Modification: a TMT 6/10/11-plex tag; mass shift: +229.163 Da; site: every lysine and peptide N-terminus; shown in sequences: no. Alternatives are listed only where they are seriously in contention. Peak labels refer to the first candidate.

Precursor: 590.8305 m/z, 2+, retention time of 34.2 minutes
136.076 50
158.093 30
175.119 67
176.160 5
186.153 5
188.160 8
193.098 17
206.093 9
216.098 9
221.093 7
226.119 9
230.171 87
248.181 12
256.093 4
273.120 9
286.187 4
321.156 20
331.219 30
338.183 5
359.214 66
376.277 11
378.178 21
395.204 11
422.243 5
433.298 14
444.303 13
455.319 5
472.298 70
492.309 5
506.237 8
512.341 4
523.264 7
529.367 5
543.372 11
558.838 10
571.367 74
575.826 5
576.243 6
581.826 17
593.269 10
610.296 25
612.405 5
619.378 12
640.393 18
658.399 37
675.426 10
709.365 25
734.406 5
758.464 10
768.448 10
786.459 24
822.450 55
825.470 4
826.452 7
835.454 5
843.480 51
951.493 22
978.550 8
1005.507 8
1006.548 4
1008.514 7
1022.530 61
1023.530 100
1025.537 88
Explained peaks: 175.119 y1; 338.183 y2; 395.204 y3; 523.264 y4; 610.296 y5; 709.365 y6; 822.450 y7; 359.214 b1; 472.298 b2; 571.367 b3; 658.399 b4; 786.459 b5; 843.480 b6; 1006.548 b7; 158.093 y1-NH3; 321.156 y2-NH3; 378.178 y3-NH3; 506.237 y4-NH3; 593.269 y5-NH3; 640.393 b4-H2O; 768.448 b5-H2O; 825.470 b6-H2O; 826.452 b6-NH3; 331.219 a1; 444.303 a2; 543.372 a3; 758.464 a5; 978.550 a7; 581.826 precursor-H2O(2+); 193.098 internal GY-CO; 216.098 internal SQ; 221.093 internal GY; 273.120 internal SQG; 136.076 immonium Y; 230.171 intact tag
Match: ELVSQGYR (99%)
Monoisotopic mass: 1179.6451 Da; Precursor error: +1.2 ppm; Share of listed intensity explained: 67%; Protein: GH19483p (Dmel\CG9581, Q9W5W7); Residues: 435-442; Observed mass: 1179.646 Da; Residues whose order the peaks leave open: none

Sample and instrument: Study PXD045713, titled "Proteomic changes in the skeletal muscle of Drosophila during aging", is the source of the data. In terms of species, the sample is from Drosophila melanogaster. Recorded for this sample: run type: fraction series; strain: w1118; material: thorax (skeletal muscle), male; mixed conditions: age 1 week and 8 weeks; fraction: 15. Proteins were cut into peptides with trypsin. Tandem mass spectra were obtained on Orbitrap Fusion by means of HCD fragmentation.